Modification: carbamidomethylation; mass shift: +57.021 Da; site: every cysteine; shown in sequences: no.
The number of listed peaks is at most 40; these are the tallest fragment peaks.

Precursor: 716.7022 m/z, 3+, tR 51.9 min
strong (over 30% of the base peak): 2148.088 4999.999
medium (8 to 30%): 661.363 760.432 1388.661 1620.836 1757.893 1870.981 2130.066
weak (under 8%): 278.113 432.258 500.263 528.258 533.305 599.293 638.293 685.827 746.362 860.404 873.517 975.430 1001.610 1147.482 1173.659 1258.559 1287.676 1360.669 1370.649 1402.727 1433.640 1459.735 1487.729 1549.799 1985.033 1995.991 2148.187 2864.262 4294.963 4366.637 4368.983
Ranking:
1) YNLHAFNDGDKLVQTVASR, probability 99%
Theoretical neutral mass: 2147.0760 Da; Mass error: +4.1 ppm; Intensity explained: 81%; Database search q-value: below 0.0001; Observed mass: 2147.085 Da; Order not shown by the fragments: G9-D10, V16-R19
Identified fragments:
y4: 432.258
y5: 533.305
y6: 661.363
y7: 760.432
y8: 873.517
y9: 1001.610
y11: 1173.659
y13: 1402.727
y14: 1549.799
y15: 1620.836
y16: 1757.893
y17: 1870.981
y18: 1985.033
b2: 278.113
b4: 528.258
b5: 599.293
b6: 746.362
b7: 860.404
b8: 975.430
b10: 1147.482
b11²⁺: 638.293
b12: 1388.661
b13: 1487.729
b11-NH3: 1258.559
b12-H2O: 1370.649
b12-H2O²⁺: 685.827
a4: 500.263
a12: 1360.669
a13: 1459.735
precursor: 2148.088

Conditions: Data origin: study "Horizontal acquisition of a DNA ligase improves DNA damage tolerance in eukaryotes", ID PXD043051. The sample originates from Adineta vaga. The sample: material: whole animal soluble protein extract. Proteolytic enzyme: trypsin. The mass spectrometer was timsTOF Pro.